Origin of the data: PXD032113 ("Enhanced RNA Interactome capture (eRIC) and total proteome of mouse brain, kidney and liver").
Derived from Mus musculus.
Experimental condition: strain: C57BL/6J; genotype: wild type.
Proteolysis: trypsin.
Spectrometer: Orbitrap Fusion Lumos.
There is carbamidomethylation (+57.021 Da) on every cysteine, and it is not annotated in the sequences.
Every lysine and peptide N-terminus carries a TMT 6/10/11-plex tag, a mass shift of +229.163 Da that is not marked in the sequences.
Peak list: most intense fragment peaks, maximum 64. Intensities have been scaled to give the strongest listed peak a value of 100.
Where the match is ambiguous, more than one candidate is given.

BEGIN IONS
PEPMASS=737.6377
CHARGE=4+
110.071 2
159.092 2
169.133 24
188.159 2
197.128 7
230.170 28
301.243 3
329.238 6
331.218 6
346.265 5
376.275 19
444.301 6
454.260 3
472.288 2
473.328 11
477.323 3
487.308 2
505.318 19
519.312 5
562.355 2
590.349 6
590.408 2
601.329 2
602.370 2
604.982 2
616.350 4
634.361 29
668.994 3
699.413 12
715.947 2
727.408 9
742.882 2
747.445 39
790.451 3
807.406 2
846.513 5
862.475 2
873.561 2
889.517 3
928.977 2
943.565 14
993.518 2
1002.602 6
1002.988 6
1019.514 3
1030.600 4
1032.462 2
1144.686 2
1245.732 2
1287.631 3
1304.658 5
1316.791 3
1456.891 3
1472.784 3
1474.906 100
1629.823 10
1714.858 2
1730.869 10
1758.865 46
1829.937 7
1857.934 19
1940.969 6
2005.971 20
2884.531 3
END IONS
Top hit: VW[+3.9949]AHYEERPVEEVM[+15.9949]PVLEEK
Confidence: fairly high
Next best: none close
Molecular formula: C127[13C]8H209N29[15N]2O40S; Cleavages seen: 15 of 19; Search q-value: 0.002; Stretches of unproven order: Y5-E6, E7-R8, P9-E11
Peaks accounted for:
m/z 110.071: imm(H)
m/z 159.092: imm(W)
m/z 169.133: int PV-CO
m/z 197.128: int PV
m/z 230.170: whole tag
m/z 301.243: a1
m/z 329.238: b1
m/z 376.275: y1
m/z 472.288: y6++
m/z 487.308: y2-H2O
m/z 505.318: y2
m/z 519.312: b2
m/z 562.355: a3
m/z 590.349: b3
m/z 616.350: y3-H2O
m/z 634.361: y3
m/z 668.994: b14+++
m/z 699.413: a4
m/z 727.408: b4
m/z 747.445: y4
m/z 846.513: y5
m/z 943.565: y6
m/z 1002.988: b14++
m/z 1019.514: b6
m/z 1287.631: b8-NH3
m/z 1304.658: b8
m/z 1629.823: b11
m/z 1730.869: a12
m/z 1758.865: b12
m/z 1829.937: a13
m/z 1857.934: b13
m/z 1940.969: b14-CH4SO